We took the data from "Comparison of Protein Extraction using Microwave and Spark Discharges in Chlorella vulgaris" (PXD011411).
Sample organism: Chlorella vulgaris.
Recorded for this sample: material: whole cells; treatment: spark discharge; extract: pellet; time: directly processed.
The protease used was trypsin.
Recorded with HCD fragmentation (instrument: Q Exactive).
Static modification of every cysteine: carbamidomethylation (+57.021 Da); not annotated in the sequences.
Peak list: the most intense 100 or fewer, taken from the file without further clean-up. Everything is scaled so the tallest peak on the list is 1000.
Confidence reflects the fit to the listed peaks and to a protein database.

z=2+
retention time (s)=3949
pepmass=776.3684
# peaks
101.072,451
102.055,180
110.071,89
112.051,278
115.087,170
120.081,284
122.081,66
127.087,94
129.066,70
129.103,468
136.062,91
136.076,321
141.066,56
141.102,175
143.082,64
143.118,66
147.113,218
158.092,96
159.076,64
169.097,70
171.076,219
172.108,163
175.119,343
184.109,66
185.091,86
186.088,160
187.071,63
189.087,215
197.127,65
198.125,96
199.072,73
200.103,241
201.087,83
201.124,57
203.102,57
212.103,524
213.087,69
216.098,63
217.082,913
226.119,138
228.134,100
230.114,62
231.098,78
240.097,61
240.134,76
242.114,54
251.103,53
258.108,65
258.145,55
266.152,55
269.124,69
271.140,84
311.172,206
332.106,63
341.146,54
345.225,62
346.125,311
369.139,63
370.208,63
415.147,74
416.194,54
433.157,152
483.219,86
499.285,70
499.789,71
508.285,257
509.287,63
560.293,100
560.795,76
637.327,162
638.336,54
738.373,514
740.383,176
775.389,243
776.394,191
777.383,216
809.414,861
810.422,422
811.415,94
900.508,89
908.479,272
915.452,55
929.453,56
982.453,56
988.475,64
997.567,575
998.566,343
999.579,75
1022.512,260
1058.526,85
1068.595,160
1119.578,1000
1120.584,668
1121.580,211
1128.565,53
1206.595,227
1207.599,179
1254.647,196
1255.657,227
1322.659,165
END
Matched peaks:
175.119 y1
345.225 y3
508.285 y4
637.327 y5
738.373 y6
809.414 y7
908.479 y8
1022.512 y9
1119.578 y10
560.293 y10 2+
1206.595 y11
217.082 b2
346.125 b3
433.157 b4
158.092 y1-NH3
199.072 b2-H2O
415.147 b4-H2O
189.087 a2
184.109 int PN-CO
185.091 int SP
203.102 int TE-CO
212.103 int PN
213.087 int TE-H2O
231.098 int TE
311.172 int PNV
332.106 int DES
102.055 imm. E
136.076 imm. Y
509.287 y4 13C
560.795 y10 2+ 13C
638.336 y5 13C
810.422 y7 13C
1120.584 y10 13C
1121.580 y10 13C2
1207.599 y11 13C
Potential peptides:
1. TDESPNVATEYGIR (confidence 0.99)
Elemental formula: C65H102N18O26
Theoretical neutral mass: 1550.7213 Da
Precursor error: +0.6 ppm
Intensity explained: 52%
Protein match: Thioredoxin domain-containing protein (D9Q98_004312, A0A9D4TS18)
Taxon: Chlorella vulgaris
Peptide ends: one end was not made by the enzyme